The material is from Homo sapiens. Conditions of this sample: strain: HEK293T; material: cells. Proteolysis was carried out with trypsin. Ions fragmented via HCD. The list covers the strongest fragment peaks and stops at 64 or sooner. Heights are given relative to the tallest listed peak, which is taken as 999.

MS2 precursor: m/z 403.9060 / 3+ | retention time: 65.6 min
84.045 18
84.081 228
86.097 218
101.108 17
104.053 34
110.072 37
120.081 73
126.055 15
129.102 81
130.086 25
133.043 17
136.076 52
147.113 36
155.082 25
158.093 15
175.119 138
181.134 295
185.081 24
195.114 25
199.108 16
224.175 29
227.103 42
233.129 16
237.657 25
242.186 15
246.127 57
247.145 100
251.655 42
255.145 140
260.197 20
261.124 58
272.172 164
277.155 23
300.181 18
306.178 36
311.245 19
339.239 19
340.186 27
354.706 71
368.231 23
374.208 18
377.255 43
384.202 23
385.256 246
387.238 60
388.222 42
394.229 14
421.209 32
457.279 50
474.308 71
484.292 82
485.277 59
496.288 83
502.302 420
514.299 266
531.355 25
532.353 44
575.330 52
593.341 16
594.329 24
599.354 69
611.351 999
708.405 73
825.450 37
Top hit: KIYPPPELPR
Confidence in the match: very strong, 99%
Not ruled out: none
PTMs: none
Monoisotopic mass: 1208.6917 Da
Mass error: +3.7 ppm
Source protein: G patch domain-containing protein 1 (GPATCH1, Q9BRR8)
Assigned peaks: 84.045 = E-H2O immonium, 84.081 = K-NH3 immonium, 86.097 = L/I immonium, 101.108 = a1, 136.076 = Y immonium, 158.093 = y1-NH3, 175.119 = y1, 195.114 = int. PP, 199.108 = int. PE-CO, 224.175 = b2-H2O, 227.103 = int. PE, 233.129 = int. YP-CO, 242.186 = b2, 251.655 = b4 2+, 255.145 = y2-NH3, 261.124 = int. YP, 272.172 = y2, 277.155 = int. IY, 300.181 = b5 2+, 306.178 = y5 2+, 340.186 = int. PEL, 354.706 = y6 2+, 368.231 = y3-NH3, 374.208 = int. IYP, 377.255 = a3, 385.256 = y3, 387.238 = b3-H2O, 388.222 = b3-NH3, 394.229 = y7-H2O 2+, 421.209 = int. PPPE, 474.308 = a4, 484.292 = b4-H2O, 485.277 = b4-NH3, 496.288 = y4-H2O, 502.302 = b4, 514.299 = y4, 593.341 = y5-H2O, 594.329 = y5-NH3, 599.354 = b5, 611.351 = y5, 708.405 = y6, 825.450 = b7